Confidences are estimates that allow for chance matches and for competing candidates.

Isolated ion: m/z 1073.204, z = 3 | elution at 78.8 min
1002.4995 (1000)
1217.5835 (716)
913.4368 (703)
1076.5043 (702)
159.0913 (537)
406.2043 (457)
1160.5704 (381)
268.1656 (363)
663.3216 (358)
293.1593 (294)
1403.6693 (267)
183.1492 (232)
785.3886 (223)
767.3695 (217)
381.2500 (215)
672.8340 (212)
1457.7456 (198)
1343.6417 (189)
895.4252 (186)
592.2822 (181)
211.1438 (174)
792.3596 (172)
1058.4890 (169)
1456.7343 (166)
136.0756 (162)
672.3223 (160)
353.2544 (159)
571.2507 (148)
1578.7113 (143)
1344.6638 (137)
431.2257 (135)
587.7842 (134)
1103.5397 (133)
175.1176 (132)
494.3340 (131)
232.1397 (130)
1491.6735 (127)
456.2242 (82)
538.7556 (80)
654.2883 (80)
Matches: {"(ac)-HLYDTLQYPIGLIASSWGGTPIEAWSSGR": "probable, 85%"}
Mods: acetylation on the N-terminus
Calculated mass: 3216.5880 Da
Cleavages seen: 19 of 28
Neutral mass: 3216.590 Da
Marked peaks:
Imm-Y 136.0756
Imm-W 159.0913
y1 175.1176
internal PI-CO 183.1492
internal PI 211.1438
y2 232.1397
internal PIG 268.1656
b2 293.1593
internal PIGL 381.2500
y4 406.2043
internal YPIG 431.2257
b3 456.2242
internal PIGLI 494.3340
b8^2 538.7556
b4 571.2507
y5 592.2822
b5-H2O 654.2883
y6 663.3216
b11^2 672.3223
b6-H2O 767.3695
b6 785.3886
y7 792.3596
b7-H2O 895.4252
b7 913.4368
y9 1002.4995
b8-H2O 1058.4890
b8 1076.5043
y10 1103.5397
y11 1160.5704
y12 1217.5835
b11 1343.6417
y13 1403.6693
b12 1456.7343
b12 isotope 1457.7456

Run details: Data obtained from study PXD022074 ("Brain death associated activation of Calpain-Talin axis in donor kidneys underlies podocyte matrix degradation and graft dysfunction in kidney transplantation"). The material is from Homo sapiens. The sample: run type: fraction series; material: kidney cortex biopsy, pooled; fraction: gel slice 19. The proteins underwent trypsin digestion. Which instrument? Q Exactive HF.